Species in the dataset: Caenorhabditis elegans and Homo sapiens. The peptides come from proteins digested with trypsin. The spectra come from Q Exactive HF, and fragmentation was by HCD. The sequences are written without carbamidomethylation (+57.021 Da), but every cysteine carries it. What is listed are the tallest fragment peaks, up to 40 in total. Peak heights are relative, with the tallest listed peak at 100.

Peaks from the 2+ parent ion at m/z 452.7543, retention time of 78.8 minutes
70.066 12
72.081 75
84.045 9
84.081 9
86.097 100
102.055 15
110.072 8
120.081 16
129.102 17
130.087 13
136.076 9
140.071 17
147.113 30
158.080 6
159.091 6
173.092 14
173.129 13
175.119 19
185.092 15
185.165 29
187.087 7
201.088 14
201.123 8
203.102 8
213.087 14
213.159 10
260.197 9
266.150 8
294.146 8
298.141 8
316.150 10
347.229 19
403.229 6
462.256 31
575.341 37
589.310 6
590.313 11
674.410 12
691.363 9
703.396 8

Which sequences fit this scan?
ETVLDSLK - 99%

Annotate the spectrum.
72.081 immonium V; 84.045 immonium E-H2O; 84.081 immonium K-NH3; 86.097 immonium L/I; 102.055 a1; 129.102 y1-H2O; 130.087 y1-NH3; 147.113 y1; 173.129 internal TV-CO; 185.165 internal VL-CO; 201.123 internal TV; 203.102 a2; 213.087 b2-H2O; 213.159 internal VL; 260.197 y2; 298.141 internal LDS-H2O; 316.150 internal LDS; 347.229 y3; 462.256 y4; 575.341 y5; 674.410 y6